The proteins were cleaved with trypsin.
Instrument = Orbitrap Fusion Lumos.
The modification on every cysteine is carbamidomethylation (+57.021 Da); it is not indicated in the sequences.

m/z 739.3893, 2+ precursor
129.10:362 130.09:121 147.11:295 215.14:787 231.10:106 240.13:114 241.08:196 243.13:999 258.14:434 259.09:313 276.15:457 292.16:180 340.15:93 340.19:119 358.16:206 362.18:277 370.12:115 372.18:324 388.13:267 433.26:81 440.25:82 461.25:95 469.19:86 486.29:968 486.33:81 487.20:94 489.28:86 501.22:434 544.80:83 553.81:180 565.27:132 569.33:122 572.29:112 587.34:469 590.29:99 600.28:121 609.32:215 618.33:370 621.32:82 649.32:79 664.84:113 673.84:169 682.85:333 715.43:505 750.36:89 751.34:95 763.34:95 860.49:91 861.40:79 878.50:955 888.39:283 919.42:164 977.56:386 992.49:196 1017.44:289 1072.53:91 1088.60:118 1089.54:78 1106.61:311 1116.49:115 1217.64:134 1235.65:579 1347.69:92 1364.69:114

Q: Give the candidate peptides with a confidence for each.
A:
1. IEEEVYKTPIEK | almost certain

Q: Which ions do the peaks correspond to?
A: 129.10 y1-H2O; 130.09 y1-NH3; 147.11 y1; 215.14 a2; 231.10 internal-EE-CO; 241.08 internal-EE-H2O; 243.13 b2; 258.14 y2-H2O; 259.09 internal-EE; 276.15 y2; 292.16 internal-YK; 340.15 internal-EEV-H2O; 340.19 internal-PIE; 358.16 internal-EEV; 370.12 internal-EEE-H2O; 372.18 b3; 388.13 internal-EEE; 486.29 y4; 487.20 internal-EEEV; 489.28 y8 2+; 501.22 b4; 544.80 y9-H2O 2+; 553.81 y9 2+; 569.33 y5-H2O; 587.34 y5; 600.28 b5; 609.32 y10-H2O 2+; 618.33 y10 2+; 673.84 y11-H2O 2+; 682.85 y11 2+; 715.43 y6; 763.34 b6; 860.49 y7-H2O; 878.50 y7; 977.56 y8; 992.49 b8; 1072.53 b9-NH3; 1088.60 y9-H2O; 1089.54 b9; 1106.61 y9; 1217.64 y10-H2O; 1235.65 y10; 1364.69 y11

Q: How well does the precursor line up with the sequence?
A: Calculated m/z 739.3929 implies an error of -4.8 ppm.